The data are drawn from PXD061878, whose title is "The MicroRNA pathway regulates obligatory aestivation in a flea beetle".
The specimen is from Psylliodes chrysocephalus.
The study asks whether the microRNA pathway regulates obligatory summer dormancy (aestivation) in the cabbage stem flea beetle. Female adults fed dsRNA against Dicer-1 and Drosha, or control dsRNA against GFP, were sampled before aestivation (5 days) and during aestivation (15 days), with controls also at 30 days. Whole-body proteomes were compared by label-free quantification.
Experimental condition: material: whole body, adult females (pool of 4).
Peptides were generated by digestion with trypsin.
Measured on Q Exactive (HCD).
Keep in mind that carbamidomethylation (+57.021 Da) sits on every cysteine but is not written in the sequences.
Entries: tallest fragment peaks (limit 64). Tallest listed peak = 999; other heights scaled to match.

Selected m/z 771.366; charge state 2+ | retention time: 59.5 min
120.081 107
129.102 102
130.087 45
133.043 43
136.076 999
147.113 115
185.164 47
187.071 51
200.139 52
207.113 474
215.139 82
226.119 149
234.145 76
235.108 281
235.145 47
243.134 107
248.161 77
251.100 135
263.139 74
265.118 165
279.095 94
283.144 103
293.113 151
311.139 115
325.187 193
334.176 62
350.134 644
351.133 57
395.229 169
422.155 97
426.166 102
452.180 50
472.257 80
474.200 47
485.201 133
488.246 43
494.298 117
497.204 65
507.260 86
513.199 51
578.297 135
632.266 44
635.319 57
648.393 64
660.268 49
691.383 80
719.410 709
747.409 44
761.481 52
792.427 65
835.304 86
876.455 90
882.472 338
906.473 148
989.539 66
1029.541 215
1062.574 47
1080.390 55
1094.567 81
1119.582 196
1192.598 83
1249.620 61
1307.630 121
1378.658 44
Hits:
- YEEMLECVDLIK - very high
Modified residues: only the fixed ones
Calculated mass: 1540.7153 Da
Backbone bonds with an ion: 7 of 11
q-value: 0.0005
Protein: Pentatricopeptide repeat-containing protein (PSYICH_LOCUS3143, A0A9P0CMI8)
Residues: 178-189
Protein's organism: Psylliodes chrysocephalus
Neutral mass: 1540.717 Da
Order taken from the database: C7-I11
Annotated peaks:
136.076,Y immonium
265.118,a_2
293.113,b_2
147.113,y_1
129.102,y_1-H2O
422.155,b_3
876.455,y_7
989.539,y_8
1249.620,y_10
130.087,y_1-NH3
747.409,y_6
1378.658,y_11
133.043,C(cam) immonium
Probable second peptide in the scan: EGICGSCAMNIGGVNTLACISK (3+, m/z 771.36): b_2 187.071, y_2 234.145, y_4 507.260, y_5 578.297, y_6 691.383, y_7 792.427, b_8 835.304, y_8 906.473, b_10 1080.390, y_11 1119.582